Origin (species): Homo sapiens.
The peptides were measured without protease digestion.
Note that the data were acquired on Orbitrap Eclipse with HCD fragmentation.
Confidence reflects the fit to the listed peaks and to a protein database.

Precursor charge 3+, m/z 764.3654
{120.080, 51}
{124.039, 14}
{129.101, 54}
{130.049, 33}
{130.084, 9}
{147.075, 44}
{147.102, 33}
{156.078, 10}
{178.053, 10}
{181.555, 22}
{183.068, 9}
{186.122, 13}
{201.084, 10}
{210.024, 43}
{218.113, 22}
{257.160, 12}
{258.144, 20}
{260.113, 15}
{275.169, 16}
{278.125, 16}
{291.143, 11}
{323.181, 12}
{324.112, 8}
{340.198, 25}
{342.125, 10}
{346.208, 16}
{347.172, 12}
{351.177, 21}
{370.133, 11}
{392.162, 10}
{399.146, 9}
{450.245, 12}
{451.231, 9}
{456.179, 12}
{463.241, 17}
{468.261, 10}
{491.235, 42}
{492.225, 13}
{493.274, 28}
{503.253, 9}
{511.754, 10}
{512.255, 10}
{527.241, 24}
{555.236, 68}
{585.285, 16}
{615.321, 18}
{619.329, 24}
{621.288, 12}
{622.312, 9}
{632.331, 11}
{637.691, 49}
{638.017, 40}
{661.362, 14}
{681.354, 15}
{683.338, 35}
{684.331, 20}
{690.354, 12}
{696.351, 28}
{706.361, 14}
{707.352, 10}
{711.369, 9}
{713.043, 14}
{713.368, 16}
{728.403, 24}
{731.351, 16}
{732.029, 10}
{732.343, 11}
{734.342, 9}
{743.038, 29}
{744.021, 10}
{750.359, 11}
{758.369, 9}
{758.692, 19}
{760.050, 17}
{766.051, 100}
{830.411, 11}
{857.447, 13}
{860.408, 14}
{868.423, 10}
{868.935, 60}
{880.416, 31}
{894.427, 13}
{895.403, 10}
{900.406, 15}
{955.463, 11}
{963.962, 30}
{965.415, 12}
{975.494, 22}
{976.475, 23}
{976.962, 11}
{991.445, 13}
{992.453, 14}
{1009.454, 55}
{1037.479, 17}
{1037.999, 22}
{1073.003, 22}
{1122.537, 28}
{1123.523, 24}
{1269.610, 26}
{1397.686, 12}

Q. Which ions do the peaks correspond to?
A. 275.169 y2 +QK, 346.208 y3 +A, 493.274 y4 +F, 622.312 y5 +E, 880.416 y8 +NGS, 1009.454 y9 +E, 1122.537 y10 +I, 1269.610 y11 +F, 1397.686 y12 +Q, 868.935 y16²⁺, 975.494 y19²⁺ +GGV, 696.351 y20³⁺ +H, 342.125 b3 +GM[Oxidation]H, 399.146 b4 +G, 555.236 b6 +GV, 278.125 b6²⁺, 894.427 b10, 511.754 b11²⁺ +Q, 585.285 b12²⁺ +F, 1073.003 b21²⁺, 129.101 y1-H2O, 130.084 y1-NH3, 257.160 y2-H2O, 258.144 y2-NH3, 991.445 y9-H2O, 860.408 y16-NH3²⁺, 324.112 b3-H2O, 491.235 b6-CH4SO, 527.241 a6, 743.038 prec-CH4SO³⁺, 758.369 prec-H2O³⁺, 758.692 prec-NH3³⁺, 340.198 internal PGGK, 347.172 internal FAQ, 351.177 internal HGGV, 468.261 internal PGGKQ, 120.080 imm. F, 512.255 b11²⁺ 13C, 992.453 y9-H2O 13C

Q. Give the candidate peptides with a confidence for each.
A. GM[Oxidation]HGGVPGGKQFIENGSEFAQK - confident